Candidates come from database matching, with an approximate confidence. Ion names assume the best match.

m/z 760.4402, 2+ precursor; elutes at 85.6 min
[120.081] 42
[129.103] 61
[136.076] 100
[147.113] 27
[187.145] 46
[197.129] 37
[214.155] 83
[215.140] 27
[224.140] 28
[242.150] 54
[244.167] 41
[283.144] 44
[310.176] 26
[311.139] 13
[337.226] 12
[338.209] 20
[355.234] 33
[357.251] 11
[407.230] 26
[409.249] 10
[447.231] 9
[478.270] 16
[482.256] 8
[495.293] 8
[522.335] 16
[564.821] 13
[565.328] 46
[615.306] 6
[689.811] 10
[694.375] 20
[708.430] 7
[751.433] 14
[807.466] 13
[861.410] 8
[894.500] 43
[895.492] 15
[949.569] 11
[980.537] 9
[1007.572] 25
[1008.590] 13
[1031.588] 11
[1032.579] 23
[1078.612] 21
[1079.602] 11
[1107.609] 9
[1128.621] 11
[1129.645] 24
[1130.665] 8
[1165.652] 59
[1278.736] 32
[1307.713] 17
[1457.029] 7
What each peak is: [(136.076, "immonium Y"), (214.155, "a2"), (129.103, "y1-18"), (1165.652, "y11"), (242.150, "b2"), (894.500, "y8"), (355.234, "b3"), (1278.736, "y12"), (224.140, "b2-18"), (147.113, "y1"), (310.176, "y2"), (1007.572, "y9"), (1078.612, "y10"), (694.375, "y6"), (338.209, "b3-17"), (522.335, "y4"), (751.433, "prec-18^2+"), (807.466, "y7"), (337.226, "b3-18"), (409.249, "y3"), (980.537, "b10-18"), (495.293, "b5-18")]
Suggested sequence: QLISALSLGDLVYK, probability 0.99
Mass error: +0.1 ppm
Explained intensity: 56%
Backbone bonds with an ion: 11 of 13
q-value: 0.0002
Protein: Translational activator GCN1, putative (PF3D7_1305300, C0H5A0)
Species: Plasmodium falciparum
Residues whose order the peaks leave open: Q1-L2, G9-D10

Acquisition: Biological source: Plasmodium falciparum 3D7. Recorded for this sample: strain: 3D7. The proteins were cleaved with trypsin. The mass spectrometer used was Q Exactive HF-X, with HCD as the fragmentation method.